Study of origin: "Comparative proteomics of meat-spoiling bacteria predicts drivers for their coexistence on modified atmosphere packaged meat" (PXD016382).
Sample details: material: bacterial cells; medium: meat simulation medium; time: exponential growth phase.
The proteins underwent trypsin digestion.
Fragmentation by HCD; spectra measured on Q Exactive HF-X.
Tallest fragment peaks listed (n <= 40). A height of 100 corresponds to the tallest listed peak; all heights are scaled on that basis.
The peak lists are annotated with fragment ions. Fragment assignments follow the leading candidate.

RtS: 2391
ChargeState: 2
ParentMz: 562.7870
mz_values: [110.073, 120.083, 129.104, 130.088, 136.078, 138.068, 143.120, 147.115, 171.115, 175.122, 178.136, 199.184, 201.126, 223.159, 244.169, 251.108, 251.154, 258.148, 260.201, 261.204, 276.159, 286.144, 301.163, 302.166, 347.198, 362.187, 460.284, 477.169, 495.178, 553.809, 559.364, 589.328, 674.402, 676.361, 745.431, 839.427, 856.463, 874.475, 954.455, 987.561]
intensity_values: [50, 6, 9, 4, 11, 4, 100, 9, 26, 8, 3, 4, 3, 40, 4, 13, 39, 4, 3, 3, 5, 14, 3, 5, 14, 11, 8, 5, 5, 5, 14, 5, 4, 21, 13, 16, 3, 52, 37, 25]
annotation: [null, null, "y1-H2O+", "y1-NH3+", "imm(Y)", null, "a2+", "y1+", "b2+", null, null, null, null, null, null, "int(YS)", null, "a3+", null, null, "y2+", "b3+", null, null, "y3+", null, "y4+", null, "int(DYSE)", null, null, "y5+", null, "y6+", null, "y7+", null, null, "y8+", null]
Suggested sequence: GIDYSEIAEK - 99%
Formula: C49H77N11O19
Share of listed intensity explained: 49%
Backbone bonds with an ion: 8 of 9
Source protein: TatD family deoxyribonuclease (CNY62_06120, A0A1D2KFH0)
Residues: 234-243
Observed mass: 1123.559 Da
Order not shown by the fragments: G1-I2
Probably mixed in: HLEADLASIR [z=2] - y1+ 175.122, b2+ 251.154, y5+ 559.364, y7+ 745.431, y8+ 874.475, y9+ 987.561